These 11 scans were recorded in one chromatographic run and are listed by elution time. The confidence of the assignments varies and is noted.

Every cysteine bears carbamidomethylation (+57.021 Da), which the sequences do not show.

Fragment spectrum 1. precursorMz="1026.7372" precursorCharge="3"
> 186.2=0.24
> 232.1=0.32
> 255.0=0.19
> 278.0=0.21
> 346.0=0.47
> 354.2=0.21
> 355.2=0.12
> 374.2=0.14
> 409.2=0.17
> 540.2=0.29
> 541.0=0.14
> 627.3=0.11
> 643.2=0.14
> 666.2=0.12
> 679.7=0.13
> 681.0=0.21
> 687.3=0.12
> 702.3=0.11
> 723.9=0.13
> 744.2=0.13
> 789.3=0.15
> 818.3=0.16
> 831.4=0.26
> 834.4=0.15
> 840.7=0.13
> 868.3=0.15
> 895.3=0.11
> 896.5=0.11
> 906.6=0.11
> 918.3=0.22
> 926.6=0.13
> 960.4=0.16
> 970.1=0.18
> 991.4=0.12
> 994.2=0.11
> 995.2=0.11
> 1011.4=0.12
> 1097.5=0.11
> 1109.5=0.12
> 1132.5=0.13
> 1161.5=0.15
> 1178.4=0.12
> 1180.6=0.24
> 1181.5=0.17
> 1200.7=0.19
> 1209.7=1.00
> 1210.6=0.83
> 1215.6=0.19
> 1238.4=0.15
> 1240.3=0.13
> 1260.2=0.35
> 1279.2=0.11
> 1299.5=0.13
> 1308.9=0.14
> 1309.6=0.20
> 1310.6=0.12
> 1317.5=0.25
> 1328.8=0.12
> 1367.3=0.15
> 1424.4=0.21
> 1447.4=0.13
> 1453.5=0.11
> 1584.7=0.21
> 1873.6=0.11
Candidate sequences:
1) GQCVNTPGDFECKCDEGYESGFMMMK as its M+1 isotope	75%
2) GQCVN(deam)TPGDFECKCDEGYESGFMMMK	10%
The extra dalton could be deamidation or an isotope peak.
Source protein: Fibrillin-1 (FBN1, P35555)
Assignments for the first candidate:
186.2 → b2
346.0 → b3
409.2 → y3
540.2 → y4
643.2 → b6-NH3
687.3 → y5
818.3 → b14-H2O++
831.4 → y7
960.4 → y8
1132.5 → y18++
1180.6 → y10
1181.5 → y10 13C
1200.7 → y20-H2O++
1209.7 → y20++
1260.2 → y21++
1309.6 → y11
1310.6 → y11 13C
1584.7 → y13

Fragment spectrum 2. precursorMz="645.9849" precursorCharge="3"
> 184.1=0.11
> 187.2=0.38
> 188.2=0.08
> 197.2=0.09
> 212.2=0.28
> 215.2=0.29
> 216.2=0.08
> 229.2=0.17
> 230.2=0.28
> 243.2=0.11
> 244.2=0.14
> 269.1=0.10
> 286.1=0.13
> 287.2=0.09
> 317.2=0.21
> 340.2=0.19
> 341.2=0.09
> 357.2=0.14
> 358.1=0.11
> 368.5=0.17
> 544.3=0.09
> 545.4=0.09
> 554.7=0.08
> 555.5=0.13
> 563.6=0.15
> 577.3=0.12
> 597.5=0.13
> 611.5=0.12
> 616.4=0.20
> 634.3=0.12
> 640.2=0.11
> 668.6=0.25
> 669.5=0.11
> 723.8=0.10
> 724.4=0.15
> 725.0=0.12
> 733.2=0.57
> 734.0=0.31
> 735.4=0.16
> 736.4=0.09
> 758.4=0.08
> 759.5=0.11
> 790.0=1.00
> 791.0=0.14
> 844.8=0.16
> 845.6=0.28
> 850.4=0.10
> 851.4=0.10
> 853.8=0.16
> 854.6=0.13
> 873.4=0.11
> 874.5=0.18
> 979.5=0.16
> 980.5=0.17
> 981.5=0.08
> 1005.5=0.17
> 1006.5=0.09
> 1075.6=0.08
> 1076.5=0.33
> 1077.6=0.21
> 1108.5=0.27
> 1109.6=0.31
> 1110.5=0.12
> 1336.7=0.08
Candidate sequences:
1) AGTQIEN(deam)IEEDFRDGLK	85%
Source protein: Alpha-actinin-1 (ACTN1, P12814)
Assignments:
212.2 → b3-H2O
230.2 → b3
243.2 → y2-NH3
317.2 → y3
340.2 → b4-H2O
368.5 → y6++
554.7 → y9++
611.5 → y10++
640.2 → p-H2O+++
724.4 → y12-H2O++
733.2 → y12++
735.4 → y6
736.4 → y6 13C
790.0 → y13++
850.4 → y7
979.5 → y8
1108.5 → y9
1336.7 → y11

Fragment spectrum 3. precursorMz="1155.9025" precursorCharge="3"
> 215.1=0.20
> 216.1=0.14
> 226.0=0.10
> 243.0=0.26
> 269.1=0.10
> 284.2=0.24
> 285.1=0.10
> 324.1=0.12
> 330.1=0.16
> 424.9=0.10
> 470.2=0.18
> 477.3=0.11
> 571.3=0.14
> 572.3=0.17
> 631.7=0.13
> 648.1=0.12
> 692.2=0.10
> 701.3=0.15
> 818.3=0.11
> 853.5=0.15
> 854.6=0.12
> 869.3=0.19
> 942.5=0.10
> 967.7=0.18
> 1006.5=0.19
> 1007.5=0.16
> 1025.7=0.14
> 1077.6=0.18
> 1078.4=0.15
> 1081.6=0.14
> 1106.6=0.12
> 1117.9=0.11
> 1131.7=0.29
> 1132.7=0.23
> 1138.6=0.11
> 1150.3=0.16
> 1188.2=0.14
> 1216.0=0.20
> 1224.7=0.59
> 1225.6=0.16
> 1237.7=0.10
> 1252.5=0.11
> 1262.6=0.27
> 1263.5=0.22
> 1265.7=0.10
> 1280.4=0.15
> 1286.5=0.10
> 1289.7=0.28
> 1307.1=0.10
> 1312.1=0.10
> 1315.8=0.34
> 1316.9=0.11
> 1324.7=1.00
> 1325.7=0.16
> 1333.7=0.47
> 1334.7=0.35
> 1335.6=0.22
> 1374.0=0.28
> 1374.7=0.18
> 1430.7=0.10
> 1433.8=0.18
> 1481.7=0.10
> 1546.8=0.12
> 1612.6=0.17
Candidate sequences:
1) IESSSSQVAEGQTLDLNCLVAGQ(deam)AHAQVTWHK	40%
2) IESSSSQVAEGQTLDLN(deam)CLVAGQAHAQVTWHK	35%
The doubt is over which residue is modified.
Assignments for the first candidate:
215.1 → a2
243.0 → b2
284.2 → y2
330.1 → b3
470.2 → y3
571.3 → y4
701.3 → b7-H2O
818.3 → b8
869.3 → y7
967.7 → y17++
1006.5 → y8
1077.6 → y9
1078.4 → y9 13C
1081.6 → y19++
1150.3 → p-H2O+++
1224.7 → y22++
1286.5 → b13-H2O
1315.8 → y24-H2O++
1324.7 → y24++
1433.8 → y13
1481.7 → y27++
1546.8 → y14
1612.6 → y30++

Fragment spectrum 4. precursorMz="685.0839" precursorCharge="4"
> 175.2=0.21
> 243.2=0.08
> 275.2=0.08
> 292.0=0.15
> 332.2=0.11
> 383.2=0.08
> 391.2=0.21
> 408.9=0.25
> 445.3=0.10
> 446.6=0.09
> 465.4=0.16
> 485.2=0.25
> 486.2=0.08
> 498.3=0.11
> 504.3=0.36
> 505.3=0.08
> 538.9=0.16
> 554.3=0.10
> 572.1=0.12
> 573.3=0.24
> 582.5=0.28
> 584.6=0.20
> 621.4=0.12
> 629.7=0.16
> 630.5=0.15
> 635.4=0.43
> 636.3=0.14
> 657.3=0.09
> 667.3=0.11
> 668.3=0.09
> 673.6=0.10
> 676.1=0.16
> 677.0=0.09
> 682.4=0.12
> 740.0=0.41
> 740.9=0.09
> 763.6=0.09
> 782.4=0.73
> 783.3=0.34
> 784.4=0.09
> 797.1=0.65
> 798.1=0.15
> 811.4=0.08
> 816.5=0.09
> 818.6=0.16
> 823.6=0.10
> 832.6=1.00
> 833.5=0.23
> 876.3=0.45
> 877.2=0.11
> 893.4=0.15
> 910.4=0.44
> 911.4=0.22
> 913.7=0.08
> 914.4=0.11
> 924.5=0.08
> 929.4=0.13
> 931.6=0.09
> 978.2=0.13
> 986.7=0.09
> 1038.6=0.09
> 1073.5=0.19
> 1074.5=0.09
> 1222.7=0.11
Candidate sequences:
1) RQEAPPHIFSISDN(deam)AYQFMLTDR	50%
2) RQEAPPHIFSISDNAYQ(deam)FMLTDR	20%
3) RQEAPPHIFSISDNAYQFMLTDR as its M+1 isotope	15%
Assignments for the first candidate:
175.2 → y1
243.2 → b4++
391.2 → y3
408.9 → b7++
465.4 → b8++
485.2 → b4
486.2 → b4 13C
504.3 → y4
505.3 → y4 13C
538.9 → b9++
554.3 → a5
582.5 → b10++ or b5
635.4 → y5
636.3 → y5 13C
673.6 → b12-H2O++
682.4 → b12++
740.0 → b13++
782.4 → y6
783.3 → y6 13C
797.1 → b14++
816.5 → b7
832.6 → b15++
893.4 → y7-NH3
910.4 → y7
911.4 → y7 13C
914.4 → b16++
929.4 → b8
1073.5 → y8
1074.5 → y8 13C

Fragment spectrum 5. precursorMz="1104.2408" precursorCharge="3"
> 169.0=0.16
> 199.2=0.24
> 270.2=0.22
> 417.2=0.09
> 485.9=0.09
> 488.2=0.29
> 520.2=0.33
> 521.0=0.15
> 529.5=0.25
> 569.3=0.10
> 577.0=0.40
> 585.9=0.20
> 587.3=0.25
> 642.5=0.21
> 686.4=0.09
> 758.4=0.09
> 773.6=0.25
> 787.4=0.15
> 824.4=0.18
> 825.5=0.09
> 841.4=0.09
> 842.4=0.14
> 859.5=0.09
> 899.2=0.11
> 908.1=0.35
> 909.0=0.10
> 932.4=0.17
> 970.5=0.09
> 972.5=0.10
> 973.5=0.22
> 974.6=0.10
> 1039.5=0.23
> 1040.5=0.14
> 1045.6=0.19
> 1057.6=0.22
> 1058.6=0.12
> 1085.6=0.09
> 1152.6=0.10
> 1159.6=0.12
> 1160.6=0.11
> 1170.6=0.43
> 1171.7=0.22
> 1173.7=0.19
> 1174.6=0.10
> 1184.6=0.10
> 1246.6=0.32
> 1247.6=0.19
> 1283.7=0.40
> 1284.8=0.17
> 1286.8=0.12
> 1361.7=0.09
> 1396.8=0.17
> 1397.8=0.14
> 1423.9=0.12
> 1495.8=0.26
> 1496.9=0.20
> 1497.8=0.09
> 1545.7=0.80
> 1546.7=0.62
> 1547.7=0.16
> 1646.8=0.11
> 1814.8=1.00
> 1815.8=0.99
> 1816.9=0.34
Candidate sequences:
1) VVIKEDGTQSLIIVPATPSDSGEWTVVAQNR as its M+1 isotope	75%
Assignments:
199.2 → b2
417.2 → y3
485.9 → b9++
488.2 → y4
529.5 → b10++
569.3 → b5 or y5-H2O
577.0 → b11-H2O++
585.9 → b11++
587.3 → y5
642.5 → b12++
686.4 → y6
773.6 → y14++
787.4 → y7
842.4 → b8
859.5 → y16++
899.2 → y17-H2O++
908.1 → y17++
970.5 → b9
973.5 → y8
974.6 → y8 13C
1039.5 → b10-H2O
1057.6 → b10
1058.6 → b10 13C
1085.6 → y9-NH3
1152.6 → b11-H2O
1159.6 → y10
1160.6 → y10 13C
1170.6 → b11 or y22++
1246.6 → y11
1247.6 → y11 13C
1283.7 → b12
1284.8 → b12 13C
1361.7 → y12
1396.8 → b13
1397.8 → b13 13C
1495.8 → b14
1496.9 → b14 13C
1545.7 → y14
1546.7 → y14 13C
1646.8 → y15
1814.8 → y17
1815.8 → y17 13C

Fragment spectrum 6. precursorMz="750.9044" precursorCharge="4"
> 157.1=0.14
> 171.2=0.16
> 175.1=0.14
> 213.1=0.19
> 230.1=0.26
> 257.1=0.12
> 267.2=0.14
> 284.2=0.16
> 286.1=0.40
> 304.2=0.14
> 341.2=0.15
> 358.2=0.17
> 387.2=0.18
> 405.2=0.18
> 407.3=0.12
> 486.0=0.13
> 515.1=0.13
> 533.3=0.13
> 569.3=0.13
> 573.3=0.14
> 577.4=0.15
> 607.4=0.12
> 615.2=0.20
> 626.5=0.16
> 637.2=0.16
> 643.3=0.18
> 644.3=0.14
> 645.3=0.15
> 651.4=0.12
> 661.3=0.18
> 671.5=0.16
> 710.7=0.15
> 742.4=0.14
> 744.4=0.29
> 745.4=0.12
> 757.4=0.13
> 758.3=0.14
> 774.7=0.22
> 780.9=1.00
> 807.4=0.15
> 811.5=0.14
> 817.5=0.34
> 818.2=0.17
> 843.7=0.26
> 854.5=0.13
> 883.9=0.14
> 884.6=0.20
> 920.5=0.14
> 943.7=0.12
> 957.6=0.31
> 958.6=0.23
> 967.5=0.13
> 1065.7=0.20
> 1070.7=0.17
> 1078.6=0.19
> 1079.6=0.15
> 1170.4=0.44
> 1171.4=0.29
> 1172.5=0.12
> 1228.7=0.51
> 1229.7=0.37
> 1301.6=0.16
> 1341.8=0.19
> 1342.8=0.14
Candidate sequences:
1) SSETQQPLSFKPN(deam)TLIGTLNVHTVFLK	65%
2) SSETQQPLSFKPNTLIGTLN(deam)VHTVFLK	15%
The doubt is over which residue is modified.
Assignments for the first candidate:
157.1 → b2-H2O
175.1 → b2
286.1 → b3-H2O
304.2 → b3
387.2 → b4-H2O
405.2 → b4
407.3 → y3
486.0 → y13+++
515.1 → b5-H2O
533.3 → b5
607.4 → y5
643.3 → b6-H2O
661.3 → b6
671.5 → y12++
744.4 → y6
745.4 → y6 13C
758.3 → b7
780.9 → y21+++
843.7 → y7
884.6 → y16++
957.6 → y8
1065.7 → y19++
1070.7 → y9
1170.4 → y21++
1228.7 → y11
1229.7 → y11 13C
1341.8 → y12
1342.8 → y12 13C

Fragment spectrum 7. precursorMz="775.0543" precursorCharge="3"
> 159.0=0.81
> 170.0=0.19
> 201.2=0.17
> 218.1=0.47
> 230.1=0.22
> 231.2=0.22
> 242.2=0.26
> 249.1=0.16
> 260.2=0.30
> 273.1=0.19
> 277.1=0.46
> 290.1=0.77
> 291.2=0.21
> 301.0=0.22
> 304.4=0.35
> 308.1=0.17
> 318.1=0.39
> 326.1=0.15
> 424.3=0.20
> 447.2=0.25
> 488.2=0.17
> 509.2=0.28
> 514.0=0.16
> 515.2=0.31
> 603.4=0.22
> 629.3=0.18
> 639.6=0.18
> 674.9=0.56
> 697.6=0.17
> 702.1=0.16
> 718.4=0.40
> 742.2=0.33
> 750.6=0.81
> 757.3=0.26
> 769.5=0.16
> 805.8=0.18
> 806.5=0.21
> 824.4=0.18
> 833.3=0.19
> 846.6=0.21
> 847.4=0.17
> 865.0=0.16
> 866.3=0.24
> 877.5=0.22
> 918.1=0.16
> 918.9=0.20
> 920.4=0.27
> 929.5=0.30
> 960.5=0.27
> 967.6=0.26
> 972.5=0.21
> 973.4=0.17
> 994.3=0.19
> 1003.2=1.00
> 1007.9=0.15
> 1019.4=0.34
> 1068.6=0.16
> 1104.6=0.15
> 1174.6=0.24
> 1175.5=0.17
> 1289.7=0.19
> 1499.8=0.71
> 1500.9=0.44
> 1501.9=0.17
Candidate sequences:
1) WMFETQPLDTINKDITEIK as its M+1 isotope	60%
2) WMFETQ(deam)PLDTINKDITEIK	25%
The extra dalton could be deamidation or an isotope peak.
Source protein: Xin actin-binding repeat-containing protein 2 (XIRP2, A4UGR9)
Assignments for the first candidate:
159.0 → imm. W
242.2 → y2-H2O
260.2 → y2
290.1 → a2
318.1 → b2
447.2 → b3-H2O
603.4 → y5
702.1 → y12++
718.4 → y6
750.6 → y13++
846.6 → y7
865.0 → y15++
920.4 → b7
929.5 → y16++
960.5 → y8
967.6 → b16++
1003.2 → y17++
1068.6 → y18++
1174.6 → y10
1175.5 → y10 13C
1289.7 → y11
1499.8 → y13
1500.9 → y13 13C

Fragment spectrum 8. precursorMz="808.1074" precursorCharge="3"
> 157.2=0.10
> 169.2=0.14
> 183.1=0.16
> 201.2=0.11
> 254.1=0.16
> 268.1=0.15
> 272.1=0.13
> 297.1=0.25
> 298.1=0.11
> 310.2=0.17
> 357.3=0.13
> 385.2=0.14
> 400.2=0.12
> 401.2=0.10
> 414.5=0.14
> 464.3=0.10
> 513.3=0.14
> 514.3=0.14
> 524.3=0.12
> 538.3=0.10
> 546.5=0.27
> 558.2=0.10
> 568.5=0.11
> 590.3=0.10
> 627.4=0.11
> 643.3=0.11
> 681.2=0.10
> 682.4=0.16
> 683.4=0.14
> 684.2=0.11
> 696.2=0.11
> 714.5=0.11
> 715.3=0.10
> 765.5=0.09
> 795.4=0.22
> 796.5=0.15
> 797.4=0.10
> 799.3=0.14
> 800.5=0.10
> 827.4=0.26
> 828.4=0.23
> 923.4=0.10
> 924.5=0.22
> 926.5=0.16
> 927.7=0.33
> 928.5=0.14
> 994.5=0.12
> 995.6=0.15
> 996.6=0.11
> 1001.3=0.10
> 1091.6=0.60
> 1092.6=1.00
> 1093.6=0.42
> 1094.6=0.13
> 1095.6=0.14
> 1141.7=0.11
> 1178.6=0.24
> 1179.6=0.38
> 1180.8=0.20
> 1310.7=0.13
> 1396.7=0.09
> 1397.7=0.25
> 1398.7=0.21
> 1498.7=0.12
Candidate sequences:
1) ISALQSAGVVVSMSPAQLGTTIYK as its M+1 isotope	70%
2) ISALQSAGVVVSMSPAQ(deam)LGTTIYK	15%
The extra dalton could be deamidation or an isotope peak.
Source protein: Succinate--CoA ligase [ADP/GDP-forming] subunit alpha, mitochondrial (SUCLG1, P53597)
Assignments for the first candidate:
183.1 → b2-H2O
201.2 → b2
254.1 → b3-H2O
272.1 → b3
310.2 → y2
385.2 → b4
513.3 → b5
524.3 → y4
643.3 → a7
682.4 → y6
714.5 → b15++
795.4 → y7
796.5 → y7 13C
827.4 → b9
923.4 → y8
926.5 → b10
994.5 → y9
1091.6 → y10
1095.6 → b12-NH3
1178.6 → y11
1396.7 → y13
1498.7 → b16

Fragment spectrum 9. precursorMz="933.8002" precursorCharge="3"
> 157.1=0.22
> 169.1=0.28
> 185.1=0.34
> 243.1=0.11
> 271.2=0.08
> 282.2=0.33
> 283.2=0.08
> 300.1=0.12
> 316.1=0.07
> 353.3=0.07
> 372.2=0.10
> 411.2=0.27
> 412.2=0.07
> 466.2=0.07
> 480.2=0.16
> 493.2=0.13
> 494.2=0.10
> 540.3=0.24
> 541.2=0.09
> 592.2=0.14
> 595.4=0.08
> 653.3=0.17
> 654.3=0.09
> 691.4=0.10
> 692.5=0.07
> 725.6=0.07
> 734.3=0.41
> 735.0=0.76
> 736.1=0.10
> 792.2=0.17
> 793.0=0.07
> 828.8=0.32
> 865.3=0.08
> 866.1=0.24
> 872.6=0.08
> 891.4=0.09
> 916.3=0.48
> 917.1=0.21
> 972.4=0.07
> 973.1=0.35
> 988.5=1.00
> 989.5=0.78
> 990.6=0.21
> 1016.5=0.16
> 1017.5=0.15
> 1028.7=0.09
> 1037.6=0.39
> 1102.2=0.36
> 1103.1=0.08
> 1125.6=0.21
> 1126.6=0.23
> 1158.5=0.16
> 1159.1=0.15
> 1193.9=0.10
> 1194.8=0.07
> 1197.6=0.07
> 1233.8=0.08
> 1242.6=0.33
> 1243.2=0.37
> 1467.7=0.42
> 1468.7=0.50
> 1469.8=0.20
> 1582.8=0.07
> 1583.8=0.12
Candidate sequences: unknown

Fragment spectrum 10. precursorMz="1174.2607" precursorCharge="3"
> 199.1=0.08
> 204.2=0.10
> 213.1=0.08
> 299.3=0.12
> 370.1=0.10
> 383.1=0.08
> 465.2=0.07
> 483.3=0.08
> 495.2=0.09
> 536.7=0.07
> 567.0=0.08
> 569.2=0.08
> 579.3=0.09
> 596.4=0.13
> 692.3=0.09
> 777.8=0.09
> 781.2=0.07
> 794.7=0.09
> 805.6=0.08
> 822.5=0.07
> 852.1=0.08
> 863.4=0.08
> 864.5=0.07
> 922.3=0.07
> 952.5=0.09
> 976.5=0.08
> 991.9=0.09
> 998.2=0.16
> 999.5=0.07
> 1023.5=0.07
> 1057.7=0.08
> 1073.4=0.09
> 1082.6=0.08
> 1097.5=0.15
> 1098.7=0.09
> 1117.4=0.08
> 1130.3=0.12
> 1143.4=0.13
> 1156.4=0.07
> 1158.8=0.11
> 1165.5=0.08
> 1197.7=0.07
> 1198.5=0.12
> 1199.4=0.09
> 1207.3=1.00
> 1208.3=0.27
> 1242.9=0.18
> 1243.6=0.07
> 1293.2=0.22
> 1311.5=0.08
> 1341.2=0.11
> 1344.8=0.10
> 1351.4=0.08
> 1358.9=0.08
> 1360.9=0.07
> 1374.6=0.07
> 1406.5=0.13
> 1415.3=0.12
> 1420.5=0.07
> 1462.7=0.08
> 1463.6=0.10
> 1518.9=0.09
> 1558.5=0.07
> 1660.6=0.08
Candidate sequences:
1) LLPSNALLLTAPGPQDSAQFECVVSNEVGEAHR as its M+1 isotope	90%
Source protein: Hemicentin-2 (HMCN2, Q8NDA2)
Assignments:
199.1 → a2
383.1 → y3
495.2 → y4-NH3
569.2 → y5
579.3 → b6-NH3
596.4 → b6
692.3 → b7-NH3
805.6 → b8-NH3
822.5 → b8
998.2 → y9
999.5 → y28+++
1073.4 → b21-H2O++ or y19-NH3++
1082.6 → b21++
1097.5 → y10
1130.3 → y20++ or y32-H2O+++
1158.8 → y21++
1207.3 → y22++
1242.9 → y23++
1243.6 → b13-H2O
1293.2 → y24++
1358.9 → b14
1406.5 → y26++
1462.7 → y27++

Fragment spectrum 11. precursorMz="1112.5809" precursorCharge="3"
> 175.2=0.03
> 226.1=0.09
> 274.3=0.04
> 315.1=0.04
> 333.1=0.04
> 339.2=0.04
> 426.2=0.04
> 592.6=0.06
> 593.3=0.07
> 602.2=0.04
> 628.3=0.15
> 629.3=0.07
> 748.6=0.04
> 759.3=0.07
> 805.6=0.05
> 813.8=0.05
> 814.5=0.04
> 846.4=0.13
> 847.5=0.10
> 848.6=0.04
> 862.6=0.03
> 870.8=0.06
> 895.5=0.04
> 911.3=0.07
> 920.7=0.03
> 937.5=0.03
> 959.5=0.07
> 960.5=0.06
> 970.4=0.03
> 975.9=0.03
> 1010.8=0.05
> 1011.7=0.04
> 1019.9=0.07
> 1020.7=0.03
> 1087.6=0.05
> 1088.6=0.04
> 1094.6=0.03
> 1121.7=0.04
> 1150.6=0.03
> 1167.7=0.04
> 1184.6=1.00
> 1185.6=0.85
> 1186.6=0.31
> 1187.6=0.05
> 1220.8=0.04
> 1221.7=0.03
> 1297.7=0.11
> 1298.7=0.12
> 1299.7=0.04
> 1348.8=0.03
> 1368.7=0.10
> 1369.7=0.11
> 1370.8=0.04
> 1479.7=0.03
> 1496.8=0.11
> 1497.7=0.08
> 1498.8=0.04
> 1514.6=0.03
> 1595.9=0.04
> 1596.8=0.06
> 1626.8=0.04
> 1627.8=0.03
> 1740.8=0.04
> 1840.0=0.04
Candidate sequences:
1) CTATN(deam)AAGTTQSHVLLLVQALPQISMPQEVR	45%
2) CTATNAAGTTQ(deam)SHVLLLVQALPQISMPQEVR	35%
3) CTATNAAGTTQSHVLLLVQALPQISMPQEVR as its M+1 isotope	5%
Source protein: Basement membrane-specific heparan sulfate proteoglycan core protein (HSPG2, P98160)
Assignments for the first candidate:
175.2 → y1
274.3 → y2
315.1 → b3-H2O
333.1 → b3
602.2 → b6-H2O
628.3 → y5
629.3 → y5 13C
759.3 → y6
814.5 → b16++
846.4 → y7
920.7 → b18++
959.5 → y8
1087.6 → y9
1088.6 → y9 13C
1167.7 → y10-NH3
1184.6 → y10
1185.6 → y10 13C
1297.7 → y11
1368.7 → y12
1479.7 → y13-NH3
1496.8 → y13
1497.7 → y13 13C
1514.6 → b15
1595.9 → y14
1740.8 → b17
1840.0 → b18

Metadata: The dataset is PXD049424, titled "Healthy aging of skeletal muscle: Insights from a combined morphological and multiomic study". Sample species: Homo sapiens. Label-free proteomic profiling of healthy human skeletal muscle biopsies from two groups, to describe molecular differences in muscle under physiological conditions. The proteomes of the two groups were compared as part of a combined morphological, transcriptomic and proteomic study. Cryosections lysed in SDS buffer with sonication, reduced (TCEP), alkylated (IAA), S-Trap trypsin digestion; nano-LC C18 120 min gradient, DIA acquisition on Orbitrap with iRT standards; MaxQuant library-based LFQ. Sample conditions: material: skeletal muscle biopsy; clinical group: healthy (no neuromuscular disorder); extract: whole tissue protein lysate, tryptic digest. The proteins were cleaved with trypsin. Instrument used: Orbitrap Fusion Lumos. Fragmentation used: HCD. Expect fragment mass errors of up to 0.5 m/z.